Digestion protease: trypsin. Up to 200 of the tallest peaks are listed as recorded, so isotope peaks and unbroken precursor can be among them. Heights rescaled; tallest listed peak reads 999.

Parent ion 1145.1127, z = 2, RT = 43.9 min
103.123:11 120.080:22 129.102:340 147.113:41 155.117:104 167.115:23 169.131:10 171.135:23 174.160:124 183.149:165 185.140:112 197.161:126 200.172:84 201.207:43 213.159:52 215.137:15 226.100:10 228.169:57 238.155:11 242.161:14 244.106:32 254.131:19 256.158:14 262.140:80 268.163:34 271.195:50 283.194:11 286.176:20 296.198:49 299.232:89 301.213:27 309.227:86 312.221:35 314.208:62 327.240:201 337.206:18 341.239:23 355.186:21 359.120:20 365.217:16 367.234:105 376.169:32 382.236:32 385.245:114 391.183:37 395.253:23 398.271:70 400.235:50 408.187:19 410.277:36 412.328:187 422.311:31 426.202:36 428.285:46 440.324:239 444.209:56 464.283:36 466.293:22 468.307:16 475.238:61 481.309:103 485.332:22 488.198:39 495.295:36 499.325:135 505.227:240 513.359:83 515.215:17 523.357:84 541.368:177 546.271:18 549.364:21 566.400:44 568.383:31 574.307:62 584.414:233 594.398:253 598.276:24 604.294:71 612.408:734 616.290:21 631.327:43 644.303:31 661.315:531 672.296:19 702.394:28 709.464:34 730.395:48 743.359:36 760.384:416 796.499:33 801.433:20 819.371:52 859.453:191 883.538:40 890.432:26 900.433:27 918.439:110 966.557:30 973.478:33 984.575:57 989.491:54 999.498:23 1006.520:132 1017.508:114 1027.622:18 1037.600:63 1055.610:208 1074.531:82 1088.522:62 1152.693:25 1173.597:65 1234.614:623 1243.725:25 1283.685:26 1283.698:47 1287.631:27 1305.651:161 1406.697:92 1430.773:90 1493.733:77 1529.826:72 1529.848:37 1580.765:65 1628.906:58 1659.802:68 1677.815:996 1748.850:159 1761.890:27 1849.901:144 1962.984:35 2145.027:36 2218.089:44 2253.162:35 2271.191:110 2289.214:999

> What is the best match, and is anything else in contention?
KVVITAPSSTAPMFVVGVNEDK
Est. probability: 99%
Competing matches: nothing close

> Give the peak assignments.
| m/z | ion |
|---|---|
| 147.113 | y1 |
| 262.140 | y2 |
| 391.183 | y3 |
| 505.227 | y4 |
| 604.294 | y5 |
| 661.315 | y6 |
| 760.384 | y7 |
| 859.453 | y8 |
| 1006.520 | y9 |
| 1234.614 | y11 |
| 1305.651 | y12 |
| 1406.697 | y13 |
| 1493.733 | y14 |
| 1580.765 | y15 |
| 1677.815 | y16 |
| 1748.850 | y17 |
| 1849.901 | y18 |
| 1962.984 | y19 |
| 228.169 | b2 |
| 327.240 | b3 |
| 440.324 | b4 |
| 541.368 | b5 |
| 612.408 | b6 |
| 709.464 | b7 |
| 796.499 | b8 |
| 984.575 | b10 |
| 1055.610 | b11 |
| 1283.698 | b13 |
| 1430.773 | b14 |
| 1529.848 | b15 |
| 1628.906 | b16 |
| 129.102 | y1-H2O |
| 488.198 | y4-NH3 |
| 743.359 | y7-NH3 |
| 989.491 | y9-NH3 |
| 1287.631 | y12-H2O |
| 1659.802 | y16-H2O |
| 973.478 | y19-NH3(2+) |
| 309.227 | b3-H2O |
| 422.311 | b4-H2O |
| 523.357 | b5-H2O |
| 594.398 | b6-H2O |
| 966.557 | b10-H2O |
| 1037.600 | b11-H2O |
| 412.328 | a4 |
| 584.414 | a6 |
| 1027.622 | a11 |
| 2289.214 | parent |
| 213.159 | int(VI) |
| 286.176 | int(ITA) |
| 296.198 | int(VIT-H2O) |
| 314.208 | int(VIT) |
| 359.120 | int(NED) |
| 376.169 | int(PMF) |
| 385.245 | int(VITA) |
| 444.209 | int(PSSTA) |
| 475.238 | int(PMFV) |
| 574.307 | int(PMFVV) |
| 631.327 | int(PMFVVG) |
| 120.080 | F immonium |

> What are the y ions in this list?
y1, y2, y3, y4, y5, y6, y7, y8, y9, y11, y12, y13, y14, y15, y16, y17, y18 and y19.

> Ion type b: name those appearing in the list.
b2, b3, b4, b5, b6, b7, b8, b10, b11, b13, b14, b15 and b16.